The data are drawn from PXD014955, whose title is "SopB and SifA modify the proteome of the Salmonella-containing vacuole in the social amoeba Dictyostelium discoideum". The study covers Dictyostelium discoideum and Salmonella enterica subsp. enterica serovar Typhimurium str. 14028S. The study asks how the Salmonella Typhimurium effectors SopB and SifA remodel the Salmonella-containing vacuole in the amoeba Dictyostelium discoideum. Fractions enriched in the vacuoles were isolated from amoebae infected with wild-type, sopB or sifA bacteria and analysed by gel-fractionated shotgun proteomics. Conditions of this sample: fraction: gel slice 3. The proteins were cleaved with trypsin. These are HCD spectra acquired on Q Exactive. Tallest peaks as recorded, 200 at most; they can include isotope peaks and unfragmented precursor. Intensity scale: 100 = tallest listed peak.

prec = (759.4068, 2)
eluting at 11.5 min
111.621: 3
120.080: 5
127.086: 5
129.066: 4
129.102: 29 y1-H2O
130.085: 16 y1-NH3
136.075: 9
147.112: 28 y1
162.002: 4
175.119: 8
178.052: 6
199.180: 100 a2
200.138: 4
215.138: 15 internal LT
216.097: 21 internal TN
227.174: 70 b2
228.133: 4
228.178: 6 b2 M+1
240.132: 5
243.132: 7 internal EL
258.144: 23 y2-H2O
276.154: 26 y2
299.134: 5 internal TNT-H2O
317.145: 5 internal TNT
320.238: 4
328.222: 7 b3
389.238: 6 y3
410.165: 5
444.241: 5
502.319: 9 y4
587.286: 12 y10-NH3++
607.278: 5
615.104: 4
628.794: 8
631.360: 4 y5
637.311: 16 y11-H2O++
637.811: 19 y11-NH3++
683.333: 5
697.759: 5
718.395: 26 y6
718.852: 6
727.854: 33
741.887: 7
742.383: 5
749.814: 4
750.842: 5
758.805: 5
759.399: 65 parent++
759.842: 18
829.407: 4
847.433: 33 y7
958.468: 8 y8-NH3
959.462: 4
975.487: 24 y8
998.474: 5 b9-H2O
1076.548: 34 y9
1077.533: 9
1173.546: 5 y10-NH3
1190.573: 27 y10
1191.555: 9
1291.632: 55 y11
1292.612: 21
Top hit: LLTNTQESELIEK (confident, 99%)
Precursor error: +0.4 ppm
Matched intensity: 76%
Cleavages seen: 11 of 12
Organism: Dictyostelium discoideum
Order not fixed by the main ion series: none